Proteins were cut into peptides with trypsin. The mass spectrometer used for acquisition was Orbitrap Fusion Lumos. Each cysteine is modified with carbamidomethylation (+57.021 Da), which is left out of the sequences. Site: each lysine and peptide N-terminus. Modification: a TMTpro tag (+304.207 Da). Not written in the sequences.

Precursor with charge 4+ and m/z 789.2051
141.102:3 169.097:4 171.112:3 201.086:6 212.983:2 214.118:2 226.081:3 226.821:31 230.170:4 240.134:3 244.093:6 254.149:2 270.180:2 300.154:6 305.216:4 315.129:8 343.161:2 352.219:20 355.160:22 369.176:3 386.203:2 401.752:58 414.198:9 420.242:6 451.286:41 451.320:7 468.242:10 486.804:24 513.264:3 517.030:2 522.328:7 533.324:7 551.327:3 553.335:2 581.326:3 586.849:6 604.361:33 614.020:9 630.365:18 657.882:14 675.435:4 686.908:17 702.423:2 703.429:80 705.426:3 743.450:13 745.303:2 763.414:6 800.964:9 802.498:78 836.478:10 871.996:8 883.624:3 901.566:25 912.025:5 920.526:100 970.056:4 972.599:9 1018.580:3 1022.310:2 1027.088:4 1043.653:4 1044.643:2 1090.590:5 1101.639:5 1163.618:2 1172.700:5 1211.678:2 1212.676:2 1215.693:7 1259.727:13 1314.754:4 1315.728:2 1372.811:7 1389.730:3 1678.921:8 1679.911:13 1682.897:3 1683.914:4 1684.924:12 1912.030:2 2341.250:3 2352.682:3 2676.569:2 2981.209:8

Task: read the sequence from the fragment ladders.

The 4+ precursor at m/z 789.2051 corresponds to a neutral mass of 3152.791 Da.

y ladder, read from the C-terminal end, beginning with water plus a proton (19.018):
y1 451.320: +432.302 = K(+304.21)
y2 883.624: +432.304 = K(+304.21)
y3 1043.653: +160.029 = C(+57.02)
y4 1172.700: +129.047 = E
y5 1259.727: +87.027 = S
y6 1372.811: +113.084 = L/I
Delta (MH+ - last y): 1780.99 = residues left unassigned

Beginning at a proton (1.007), read the b ions from the N-terminus:
b1 420.242: +419.235 = D with the terminal +304.21
b2 533.324: +113.082 = L/I
b3 604.361: +71.037 = A
b4 703.429: +99.068 = V
b5 802.498: +99.069 = V
b6 901.566: +99.068 = V
b7 972.599: +71.033 = A
b8 1101.639: +129.040 = E
b9 1215.693: +114.054 = N
b10 1314.754: +99.061 = V

Between the cleavages of b 1314.754 and y 1372.811, by the precursor mass: 467.24 = residues left unassigned

What the steps support is DLAVVVAENV{467.24}LSECKK; they leave the rest open. L stands for leucine or isoleucine, which have the same mass.

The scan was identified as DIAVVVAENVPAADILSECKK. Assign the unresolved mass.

PAADI weighs 467.238, for the gap of 467.24.
Its calculated mass is 3152.794 Da, and the precursor gives 3152.791.

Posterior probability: 0.99
Interpreted peaks: int. PA-CO = 141.102; int. PA = 169.097; int. AV = 171.112; int. AE = 201.086; int. NV = 214.118; int. EN-H2O = 226.081; int. PAA = 240.134; int. EN = 244.093; int. AVV = 270.180; int. VAE = 300.154; intact tag = 305.216; int. AEN = 315.129; int. ENV = 343.161; int. PAAD = 355.160; int. VAEN = 414.198; b1 = 420.242; y1 = 451.320; int. PAADI = 468.242; y3++ = 522.328; b2 = 533.324; int. PAADIL = 581.326; y4++ = 586.849; b3 = 604.361; y11+++ = 614.020; y5++ = 630.365; a4 = 675.435; y6++ = 686.908; b4 = 703.429; y7++ = 743.450; y8++ = 800.964; b5 = 802.498; y9++ = 836.478; y10++ = 871.996; y2 = 883.624; b6 = 901.566; y11++ = 920.526; y12++ = 970.056; b7 = 972.599; y13-NH3++ = 1018.580; y13++ = 1027.088; y3 = 1043.653; b8 = 1101.639; y4 = 1172.700; b9 = 1215.693; y5 = 1259.727; b10 = 1314.754; y6 = 1372.811